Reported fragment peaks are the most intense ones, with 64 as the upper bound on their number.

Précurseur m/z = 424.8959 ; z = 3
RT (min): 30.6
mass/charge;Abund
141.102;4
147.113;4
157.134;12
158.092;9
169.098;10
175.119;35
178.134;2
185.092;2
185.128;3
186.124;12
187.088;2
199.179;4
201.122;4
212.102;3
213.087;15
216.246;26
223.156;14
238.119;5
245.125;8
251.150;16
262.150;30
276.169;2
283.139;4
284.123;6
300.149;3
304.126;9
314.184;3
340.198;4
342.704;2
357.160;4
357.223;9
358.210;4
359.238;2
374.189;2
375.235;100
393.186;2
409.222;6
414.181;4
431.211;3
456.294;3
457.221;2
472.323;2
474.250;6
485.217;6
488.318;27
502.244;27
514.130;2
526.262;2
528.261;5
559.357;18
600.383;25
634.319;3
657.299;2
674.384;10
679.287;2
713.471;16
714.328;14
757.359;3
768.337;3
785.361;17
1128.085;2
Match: [+57.0215]-GMKGAPDAILSR
Certainty: 0.70
Assignments: 375.235 y_3 | 175.119 y_1 | 262.150 y_2 | 488.318 y_4 | 502.244 b_5 | 559.357 y_5 | 785.361 b_8 | 213.087 internal PD | 714.328 b_7 | 186.124 internal KG | 157.134 internal AI-CO | 674.384 y_6 | 169.098 internal AP | 158.092 y_1-NH3 | 357.223 y_3-H2O | 245.125 y_2-NH3 | 485.217 b_5-NH3 | 474.250 a_5 | 284.123 internal APD | 414.181 b_4-NH3 | 141.102 internal AP-CO | 201.122 internal LS | 357.160 b_3-NH3 | 358.210 y_3-NH3 | 768.337 b_8-NH3 | 300.149 b_6++ | 431.211 b_4 | 185.128 internal AI | 185.092 internal PD-CO | 374.189 b_3 | 393.186 b_8++

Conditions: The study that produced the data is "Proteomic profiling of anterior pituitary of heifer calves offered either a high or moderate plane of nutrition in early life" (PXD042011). The sample originates from Bos taurus. The protease used was trypsin. Fragmentation by HCD; spectra measured on Q Exactive HF.